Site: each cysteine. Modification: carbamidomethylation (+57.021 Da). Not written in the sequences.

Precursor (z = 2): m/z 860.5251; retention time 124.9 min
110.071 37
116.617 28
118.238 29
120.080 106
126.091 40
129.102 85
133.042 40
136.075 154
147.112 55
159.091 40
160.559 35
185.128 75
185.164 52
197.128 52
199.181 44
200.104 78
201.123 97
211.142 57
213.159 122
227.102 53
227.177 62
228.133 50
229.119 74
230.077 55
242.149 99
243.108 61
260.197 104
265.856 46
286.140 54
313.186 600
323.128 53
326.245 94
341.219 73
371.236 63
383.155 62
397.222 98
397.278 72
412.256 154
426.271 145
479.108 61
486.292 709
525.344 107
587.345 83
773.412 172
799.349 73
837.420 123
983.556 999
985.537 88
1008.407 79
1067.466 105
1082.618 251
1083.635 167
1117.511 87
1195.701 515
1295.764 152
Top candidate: LAQLVIVPIWTPELK
Estimated confidence: low, 50%
Runners-up: IAQLVIVPIWTPELK, low, 50%
I/L variants: identical fragment masses.
Measured neutral mass: 1719.036 Da
Annotated peaks (top candidate): y1-H2O at 129.10, y1 at 147.11, W immonium at 159.09, b2 at 185.13, LV-CO internal at 185.16, VP internal at 197.13, AQ internal at 200.10, PI internal at 211.14, LV internal at 213.16, PE internal at 227.10, QL internal at 242.15, y2 at 260.20, b3 at 313.19, LVI internal at 326.25, QLV internal at 341.22, PIW internal at 397.22, AQLV internal at 412.26, b4 at 426.27, y4 at 486.29, b5 at 525.34, y5 at 587.35, y6 at 773.41, y8 at 983.56, y9 at 1082.62, y10 at 1195.70

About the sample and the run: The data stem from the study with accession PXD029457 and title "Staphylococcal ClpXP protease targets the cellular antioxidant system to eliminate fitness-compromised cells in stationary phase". The sample was prepared from Staphylococcus aureus. The enzyme used for digestion was trypsin. Data acquired on Orbitrap Fusion Lumos.